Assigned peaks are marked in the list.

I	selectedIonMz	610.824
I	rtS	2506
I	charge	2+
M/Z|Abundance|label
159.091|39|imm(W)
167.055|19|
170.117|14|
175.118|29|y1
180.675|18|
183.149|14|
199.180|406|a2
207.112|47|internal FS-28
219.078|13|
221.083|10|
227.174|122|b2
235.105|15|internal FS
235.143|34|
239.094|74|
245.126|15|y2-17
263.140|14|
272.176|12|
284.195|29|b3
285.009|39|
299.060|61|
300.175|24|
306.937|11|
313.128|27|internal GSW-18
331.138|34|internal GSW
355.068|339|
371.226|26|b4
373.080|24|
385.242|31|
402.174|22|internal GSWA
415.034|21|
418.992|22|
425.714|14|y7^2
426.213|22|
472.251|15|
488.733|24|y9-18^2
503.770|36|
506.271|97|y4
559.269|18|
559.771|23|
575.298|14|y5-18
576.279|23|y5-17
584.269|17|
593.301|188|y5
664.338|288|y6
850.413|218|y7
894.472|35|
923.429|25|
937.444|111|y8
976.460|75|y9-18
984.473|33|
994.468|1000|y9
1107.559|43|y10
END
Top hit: LIGSWASPFSR (prob. 0.99)
Matched intensity: 74% | Order not fixed by the main ion series: P8-S10

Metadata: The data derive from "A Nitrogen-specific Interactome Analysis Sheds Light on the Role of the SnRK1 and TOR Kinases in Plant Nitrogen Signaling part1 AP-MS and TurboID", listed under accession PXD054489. The sample analysed here came from Arabidopsis thaliana. The study maps nitrogen-dependent interactomes of the SnRK1 and TOR kinase complexes in Arabidopsis PSB-D cell suspension cultures. Bait fusions were analysed by GSrhino affinity purification or TurboID proximity labeling, in triplicate, under 48 h nitrogen starvation or after 1 mM KNO3 repletion (15 min or 1 h), with wild-type or GFP-TurboID negative controls. Experimental condition: strain: PSB-D cell culture; material: cell suspension culture cells. Digestion was done with trypsin. Instrument used: Q Exactive.